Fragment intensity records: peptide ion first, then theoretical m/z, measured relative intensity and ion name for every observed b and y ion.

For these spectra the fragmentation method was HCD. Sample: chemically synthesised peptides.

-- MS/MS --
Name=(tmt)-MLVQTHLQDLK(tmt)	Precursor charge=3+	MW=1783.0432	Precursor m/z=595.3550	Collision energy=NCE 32
peak_mz  rel_int (%)  annotation
361.211  6  b1
366.726  3  y4^2
376.276  36  y1
470.268  90  b6^2
474.295  11  b2
489.360  49  y2
491.798  22  y6^2
526.810  37  b7^2
542.322  10  y7^2
573.363  24  b3
590.839  28  b8^2
604.387  61  y3
648.353  37  b9^2
655.885  3  y9^2
701.422  33  b4
704.895  6  b10^2
712.427  5  y10^2
732.445  100  y4
802.469  67  b5
845.529  64  y5
939.528  9  b6
982.588  6  y6
1052.612  2  b7
1083.636  2  y7

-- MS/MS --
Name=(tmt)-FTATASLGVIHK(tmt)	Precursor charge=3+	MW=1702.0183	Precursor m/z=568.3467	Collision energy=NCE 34
peak_mz  rel_int (%)  annotation
257.171  67  y2^2
313.713  27  y3^2
363.247  6  y4^2
376.276  96  y1
391.758  9  y5^2
513.335  100  y2
549.323  7  b3
626.419  37  y3
650.371  10  b4
664.382  7  b11^2
721.408  17  b5
782.509  17  y5
808.440  36  b6
921.524  9  b7
978.546  55  b8
1077.614  26  b9
1190.698  6  b10

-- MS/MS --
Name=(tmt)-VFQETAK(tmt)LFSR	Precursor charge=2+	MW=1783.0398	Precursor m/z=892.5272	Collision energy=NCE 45
peak_mz  rel_int (%)  annotation
175.119  38  y1
262.151  11  y2
329.239  100  b1
409.219  12  y3
476.307  42  b2
522.303  15  y4
526.327  1  y7^2
604.366  30  b3
631.879  8  b7^2
688.421  2  b8^2
733.408  31  b4
805.471  1  b10^2
834.456  22  b5
879.561  6  y5
905.493  17  b6
950.598  11  y6
1051.646  15  y7
1180.689  8  y8
1262.751  3  b7
1308.747  8  y9
1455.816  17  y10
1609.935  8  b10

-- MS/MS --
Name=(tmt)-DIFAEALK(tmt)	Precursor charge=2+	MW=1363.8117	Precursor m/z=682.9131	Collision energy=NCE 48
peak_mz  rel_int (%)  annotation
345.197  100  b1
376.276  22  y1
458.281  25  b2
489.360  7  y2
560.397  6  y3
605.350  16  b3
676.387  11  b4
689.440  2  y4
760.477  2  y5
805.429  11  b5
876.466  4  b6
907.545  1  y6

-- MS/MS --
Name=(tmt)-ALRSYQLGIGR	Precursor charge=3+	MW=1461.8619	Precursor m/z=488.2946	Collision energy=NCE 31
peak_mz  rel_int (%)  annotation
175.119  52  y1
232.140  13  y2
258.169  4  y5^2
285.700  40  b3^2
301.207  10  b1
322.198  2  y6^2
329.216  12  b4^2
345.224  9  y3
402.246  100  y4
410.748  7  b5^2
414.291  16  b2
474.777  37  b6^2
515.330  82  y5
525.296  3  y9^2
531.319  18  b7^2
559.830  100  b8^2
581.838  14  y10^2
616.372  59  b9^2
643.389  34  y6
644.882  72  b10^2
806.452  21  y7
820.488  5  b5
893.484  23  y8
948.546  3  b6
1118.652  14  b8

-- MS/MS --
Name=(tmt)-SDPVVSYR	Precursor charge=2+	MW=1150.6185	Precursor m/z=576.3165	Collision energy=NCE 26
peak_mz  rel_int (%)  annotation
175.119  10  y1
317.202  1  b1
432.229  100  b2
628.350  4  b4
720.404  95  y6
727.419  8  b5
814.451  6  b6
835.431  2  y7
977.514  4  b7

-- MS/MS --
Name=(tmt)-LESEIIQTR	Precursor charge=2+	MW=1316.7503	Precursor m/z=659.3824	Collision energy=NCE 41
peak_mz  rel_int (%)  annotation
175.119  71  y1
276.167  24  y2
343.254  18  b1
404.225  10  y3
472.297  21  b2
517.309  7  y4
559.329  15  b3
630.393  15  y5
688.371  100  b4
759.436  4  y6
801.456  48  b5
846.468  20  y7
914.540  14  b6
975.511  15  y8
1042.598  4  b7

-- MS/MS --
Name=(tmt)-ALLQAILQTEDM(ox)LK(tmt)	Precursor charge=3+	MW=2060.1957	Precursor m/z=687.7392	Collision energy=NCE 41
peak_mz  rel_int (%)  annotation
301.207  10  b1
376.276  43  y1
414.291  28  b2
489.360  24  y2
527.375  40  b3
636.395  6  y3
655.434  67  b4
726.471  100  b5
751.422  8  y4
839.555  34  b6
880.465  4  y5
952.639  8  b7
981.512  4  y6
1080.698  2  b8

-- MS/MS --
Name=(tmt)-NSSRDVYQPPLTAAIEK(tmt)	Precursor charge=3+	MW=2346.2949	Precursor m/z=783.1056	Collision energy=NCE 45
peak_mz  rel_int (%)  annotation
337.693  9  b4^2
344.213  20  b1
376.276  100  y1
395.206  78  b5^2
431.245  18  b2
444.740  13  b6^2
505.318  73  y2
518.277  19  b3
526.272  24  b7^2
584.861  2  y9^2
590.301  58  b8^2
618.402  38  y3
638.828  35  b9^2
674.378  8  b4
687.354  13  b10^2
689.440  34  y4
743.896  7  b11^2
760.477  25  y5
789.405  27  b5
794.420  7  b12^2
861.524  25  y6
888.474  11  b6
974.608  8  y7
1051.537  28  b7
1071.661  11  y8
1168.714  4  y9
1179.596  31  b8
1459.836  4  y11

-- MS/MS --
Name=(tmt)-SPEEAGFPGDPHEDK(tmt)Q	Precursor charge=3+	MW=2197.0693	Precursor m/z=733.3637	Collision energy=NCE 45
peak_mz  rel_int (%)  annotation
147.076  2  y1
317.202  100  b1
414.255  3  b2
443.235  44  y5^2
491.761  7  y6^2
504.334  89  y2
543.298  54  b3
619.361  53  y3
672.340  87  b4
743.377  41  b5
748.404  75  y4
800.399  66  b6
828.397  1  y13^2
885.463  13  y5
947.467  10  b7
982.516  11  y6
1216.568  4  b10

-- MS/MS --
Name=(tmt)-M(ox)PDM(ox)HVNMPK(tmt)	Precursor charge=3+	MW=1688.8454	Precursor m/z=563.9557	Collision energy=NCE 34
peak_mz  rel_int (%)  annotation
237.168  2  y2^2
376.276  16  y1
377.206  3  b1
437.193  36  b5^2
473.328  100  y2
477.773  4  y6^2
486.728  10  b6^2
543.749  25  b7^2
551.291  13  y7^2
589.285  17  b3
604.369  17  y3
609.269  5  b8^2
657.331  3  y9^2
718.412  51  y4
736.321  11  b4
817.480  12  y5
873.380  4  b5

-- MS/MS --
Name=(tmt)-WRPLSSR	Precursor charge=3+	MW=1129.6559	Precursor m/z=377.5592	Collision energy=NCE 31
peak_mz  rel_int (%)  annotation
175.119  55  y1
262.151  9  y2
280.164  21  y5^2
286.679  63  b2^2
349.183  74  y3
358.214  29  y6^2
391.747  6  b4^2
416.250  26  b1
435.263  12  b5^2
462.267  28  y4
478.779  25  b6^2
559.320  100  y5
572.351  3  b2

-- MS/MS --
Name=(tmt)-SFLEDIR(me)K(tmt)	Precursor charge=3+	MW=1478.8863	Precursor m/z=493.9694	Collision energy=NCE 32
peak_mz  rel_int (%)  annotation
317.202  1  b1
330.242  100  y3^2
376.276  3  y1
387.755  3  y4^2
464.271  2  b2
577.355  2  b3
706.397  2  b4
821.424  24  b5

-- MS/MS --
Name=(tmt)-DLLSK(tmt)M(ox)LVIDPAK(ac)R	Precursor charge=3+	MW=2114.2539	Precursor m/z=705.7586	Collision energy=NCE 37
peak_mz  rel_int (%)  annotation
175.119  11  y1
345.197  8  b1
458.281  4  b2
508.331  7  b5^2
513.314  100  y4
571.365  4  b3
581.849  3  b6^2
628.341  2  y5
638.391  3  b7^2
658.397  2  b4
687.925  4  b8^2
741.425  3  y6
744.467  1  b9^2
801.981  11  b10^2
840.494  2  y7
953.578  1  y8